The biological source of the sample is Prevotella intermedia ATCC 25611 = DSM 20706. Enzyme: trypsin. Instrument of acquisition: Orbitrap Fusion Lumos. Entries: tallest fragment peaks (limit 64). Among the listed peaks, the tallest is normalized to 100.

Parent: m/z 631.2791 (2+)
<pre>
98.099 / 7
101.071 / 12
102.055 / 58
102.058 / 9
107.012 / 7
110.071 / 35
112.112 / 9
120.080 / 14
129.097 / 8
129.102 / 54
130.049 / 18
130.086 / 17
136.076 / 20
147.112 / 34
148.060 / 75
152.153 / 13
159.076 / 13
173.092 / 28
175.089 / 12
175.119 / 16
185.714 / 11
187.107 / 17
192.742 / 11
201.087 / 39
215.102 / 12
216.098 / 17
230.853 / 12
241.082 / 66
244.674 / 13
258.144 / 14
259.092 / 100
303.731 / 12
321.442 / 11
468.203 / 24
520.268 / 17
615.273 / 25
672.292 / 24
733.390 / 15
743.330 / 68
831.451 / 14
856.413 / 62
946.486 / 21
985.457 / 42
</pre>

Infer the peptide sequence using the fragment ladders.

Neutral mass 1260.544 Da (precursor m/z 631.2791, 2+).

Series: b; read from: N-terminus; start: a proton (1.007):
b(n) 468.203: +467.196 = a gap, left open
b(n) 615.273: +147.070 = F
b(n) 672.292: +57.019 = G
b(n) 743.330: +71.038 = A
b(n) 856.413: +113.083 = L/I
b(n) 985.457: +129.044 = E
How far from the last b ion to MH+ minus water? 258.08 = a gap consistent with E + E

From these steps alone: <gap 467.196>FGALE<gap 258.08>. Leu and Ile weigh the same, so both are written L.

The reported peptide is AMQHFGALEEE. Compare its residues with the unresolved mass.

AMQH accounts for the 467.196 gap (calc. 467.195).
EE accounts for the 258.08 gap (calc. 258.085).
Whole peptide: calculated 1260.544 Da, measured 1260.544.

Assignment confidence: 99%
Peak assignments:
ion	m/z
imm. Q	101.07
imm. E	102.06
imm. H	110.07
imm. F	120.08
y_1-18	130.05
y_1	148.06
a_2	175.09
y_2-18	259.09
b_4	468.20
b_5	615.27
b_6	672.29
b_7	743.33
b_8	856.41
b_9	985.46